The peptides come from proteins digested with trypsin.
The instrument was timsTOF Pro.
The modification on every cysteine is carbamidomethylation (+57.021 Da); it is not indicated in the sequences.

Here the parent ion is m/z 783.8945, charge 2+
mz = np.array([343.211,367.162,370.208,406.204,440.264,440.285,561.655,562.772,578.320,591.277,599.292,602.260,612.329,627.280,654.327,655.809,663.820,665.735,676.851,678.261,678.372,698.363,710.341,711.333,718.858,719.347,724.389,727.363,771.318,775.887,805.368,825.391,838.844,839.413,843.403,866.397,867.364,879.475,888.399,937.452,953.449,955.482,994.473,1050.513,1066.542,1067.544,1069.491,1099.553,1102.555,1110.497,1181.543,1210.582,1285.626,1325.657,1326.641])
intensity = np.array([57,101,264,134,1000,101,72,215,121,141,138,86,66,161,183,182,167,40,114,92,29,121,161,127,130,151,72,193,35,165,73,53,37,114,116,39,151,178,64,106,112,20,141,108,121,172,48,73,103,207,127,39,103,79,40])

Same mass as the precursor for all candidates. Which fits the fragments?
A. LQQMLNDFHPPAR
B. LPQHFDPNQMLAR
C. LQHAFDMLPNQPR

Best fit: A

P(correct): 0.99
Ions assigned: {"440.26": "y4", "370.21": "b3", "1110.50": "b9-NH3", "727.36": "y12(2+)", "654.33": "y11-H2O(2+)", "599.29": "y10(2+)", "1066.54": "y9", "843.40": "b7", "839.41": "y7", "953.45": "y8", "1325.66": "y11", "724.39": "y6", "343.21": "y3", "825.39": "b7-H2O"}